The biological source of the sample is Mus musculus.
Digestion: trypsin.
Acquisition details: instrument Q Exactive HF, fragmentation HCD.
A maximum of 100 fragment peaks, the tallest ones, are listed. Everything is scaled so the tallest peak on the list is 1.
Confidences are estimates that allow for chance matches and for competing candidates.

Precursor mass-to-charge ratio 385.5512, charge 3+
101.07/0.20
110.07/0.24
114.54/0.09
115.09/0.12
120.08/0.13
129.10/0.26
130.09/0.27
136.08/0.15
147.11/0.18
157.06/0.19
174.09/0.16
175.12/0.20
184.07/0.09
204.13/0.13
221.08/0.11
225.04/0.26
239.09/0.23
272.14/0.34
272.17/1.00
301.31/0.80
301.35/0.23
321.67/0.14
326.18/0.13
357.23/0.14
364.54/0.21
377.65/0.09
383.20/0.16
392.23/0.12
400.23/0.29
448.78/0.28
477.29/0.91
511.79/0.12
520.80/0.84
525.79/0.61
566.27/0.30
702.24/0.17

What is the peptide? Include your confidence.
NSGLRNIQPR, 0.99

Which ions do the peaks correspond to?
ion	m/z
y(1)	175.12
y(2)	272.17
y(3)	400.23
y(6)^2	392.23
y(7)^2	448.78
y(8)^2	477.29
y(9)^2	520.80
b(6)^2	321.67
y(3)-NH3	383.20
y(9)-H2O^2	511.79
b(2)-H2O	184.07
a(2)	174.09
imm(Q)	101.07